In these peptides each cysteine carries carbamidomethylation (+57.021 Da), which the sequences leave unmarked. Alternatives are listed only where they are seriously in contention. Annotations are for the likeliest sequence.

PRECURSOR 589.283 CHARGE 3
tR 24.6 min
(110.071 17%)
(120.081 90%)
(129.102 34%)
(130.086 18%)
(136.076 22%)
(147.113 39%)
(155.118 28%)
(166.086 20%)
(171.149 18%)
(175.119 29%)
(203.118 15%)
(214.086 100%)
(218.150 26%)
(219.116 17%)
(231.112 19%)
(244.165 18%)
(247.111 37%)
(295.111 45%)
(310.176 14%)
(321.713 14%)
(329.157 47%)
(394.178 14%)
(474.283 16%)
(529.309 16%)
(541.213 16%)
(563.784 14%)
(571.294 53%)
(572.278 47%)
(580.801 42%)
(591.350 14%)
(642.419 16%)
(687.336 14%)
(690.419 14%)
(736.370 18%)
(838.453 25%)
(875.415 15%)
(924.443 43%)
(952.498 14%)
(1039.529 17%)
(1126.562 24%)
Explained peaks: 147.113 y1 +K, 218.150 y2 +A, 838.453 y8, 952.498 y9 +N, 1039.529 y10 +S, 1126.562 y11 +S, 563.784 y11++, 736.370 y14++ +VM(ox)V, 295.111 b2 +FM(ox), 394.178 b3 +V, 541.213 b4 +M(ox), 129.102 y1-H2O, 130.086 y1-NH3, 231.112 b2-CH4SO, 110.071 imm(H), 120.081 imm(F)
ID: FM(ox)VM(ox)VSSNGGQQHIAK
Estimated probability: 99%
Lower-ranked matches: none found
Mods: oxidation on M2 and oxidation on M4; Elemental formula: C74H120N22O24S2; Cleavages seen: 9 of 15; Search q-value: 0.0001; Measured neutral mass: 1764.827 Da

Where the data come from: Proteins were digested with trypsin. MS instrument: Orbitrap Exploris 480 | fragmentation: HCD.